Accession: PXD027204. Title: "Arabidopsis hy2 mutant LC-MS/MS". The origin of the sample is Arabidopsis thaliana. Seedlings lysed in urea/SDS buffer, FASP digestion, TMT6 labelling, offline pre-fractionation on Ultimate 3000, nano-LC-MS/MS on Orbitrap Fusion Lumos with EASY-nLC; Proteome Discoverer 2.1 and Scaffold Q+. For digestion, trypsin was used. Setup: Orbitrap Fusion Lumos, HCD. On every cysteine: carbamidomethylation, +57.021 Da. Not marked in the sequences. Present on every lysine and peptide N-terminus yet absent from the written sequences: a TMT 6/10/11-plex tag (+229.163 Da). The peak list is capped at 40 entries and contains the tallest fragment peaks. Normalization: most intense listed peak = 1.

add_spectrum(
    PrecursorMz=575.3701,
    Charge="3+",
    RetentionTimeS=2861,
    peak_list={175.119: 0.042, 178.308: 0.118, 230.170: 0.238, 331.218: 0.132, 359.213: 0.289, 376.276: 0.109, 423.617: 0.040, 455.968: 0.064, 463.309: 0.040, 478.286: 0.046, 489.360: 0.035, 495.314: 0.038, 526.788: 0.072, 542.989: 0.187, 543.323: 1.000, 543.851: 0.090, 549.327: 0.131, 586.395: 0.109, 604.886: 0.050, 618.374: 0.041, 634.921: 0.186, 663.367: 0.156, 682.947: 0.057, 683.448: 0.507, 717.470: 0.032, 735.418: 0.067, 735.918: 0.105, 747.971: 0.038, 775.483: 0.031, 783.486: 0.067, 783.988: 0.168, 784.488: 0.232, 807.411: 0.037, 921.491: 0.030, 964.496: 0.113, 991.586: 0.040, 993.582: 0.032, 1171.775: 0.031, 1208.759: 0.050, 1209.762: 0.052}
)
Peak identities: 376.276 is y1, 489.360 is y2, 717.470 is y4, 1171.775 is y6, 586.395 is y6^2, 634.921 is y7^2, 423.617 is y7^3, 683.448 is y8^2, 455.968 is y8^3, 359.213 is b1, 618.374 is b7^2, 495.314 is b5-H2O^2, 331.218 is a1, 230.170 is whole tag
Peptide: EPPPKVELK
Reliability: confident, 99%
PTMs: only the fixed ones | Molecular formula: C72[13C]12H141N14[15N]3O20 | Calculated monoisotopic mass: 1723.0852 Da | Error: +1.9 ppm | Bond coverage: 6 of 8 | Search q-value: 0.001 | Measured neutral mass: 1723.088 Da